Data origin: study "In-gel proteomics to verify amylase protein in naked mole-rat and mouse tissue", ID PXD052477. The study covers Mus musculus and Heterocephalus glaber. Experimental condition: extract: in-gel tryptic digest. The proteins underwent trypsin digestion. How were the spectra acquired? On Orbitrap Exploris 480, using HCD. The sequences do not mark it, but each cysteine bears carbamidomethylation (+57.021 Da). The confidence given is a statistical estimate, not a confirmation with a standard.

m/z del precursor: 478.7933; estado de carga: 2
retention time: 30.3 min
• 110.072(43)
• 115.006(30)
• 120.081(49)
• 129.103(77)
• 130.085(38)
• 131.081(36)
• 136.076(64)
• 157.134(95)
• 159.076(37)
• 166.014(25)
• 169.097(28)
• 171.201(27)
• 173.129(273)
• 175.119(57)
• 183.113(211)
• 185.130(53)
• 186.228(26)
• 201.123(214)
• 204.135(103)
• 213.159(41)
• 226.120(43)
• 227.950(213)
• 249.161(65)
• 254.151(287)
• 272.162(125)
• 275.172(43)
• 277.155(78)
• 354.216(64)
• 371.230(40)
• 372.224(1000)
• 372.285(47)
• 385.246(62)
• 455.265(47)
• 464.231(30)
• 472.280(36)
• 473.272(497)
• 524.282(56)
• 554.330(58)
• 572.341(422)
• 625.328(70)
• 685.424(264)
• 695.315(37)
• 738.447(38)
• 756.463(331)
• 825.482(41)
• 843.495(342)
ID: LSALVTPAGK
Confidence: confident
Alternative assignments: n/a
Molecular formula: C43H77N11O13
Calculated monoisotopic mass: 955.5702 Da
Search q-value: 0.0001
Protein match: Lysosome-associated membrane glycoprotein 5 (Lamp5, G5BAR6)
Neutral mass: 955.572 Da
Order not shown by the fragments: G9-K10
Ion assignments: 372.224 y4, 473.272 y5, 572.341 y6, 843.495 y9, 756.463 y8, 254.151 b3-H2O, 173.129 a2, 685.424 y7, 201.123 b2, 183.113 b2-H2O, 272.162 b3, 204.135 y2, 157.134 int AL-CO, 129.103 y1-H2O, 354.216 y4-H2O, 385.246 b4, 554.330 y6-H2O, 185.130 int AL, 455.265 y5-H2O, 275.172 y3, 226.120 int PAG, 213.159 int LV, 825.482 y9-H2O, 371.230 int SALV, 738.447 y8-H2O, 130.085 y1-NH3, 159.076 int SA, 131.081 int SA-CO, 169.097 int PA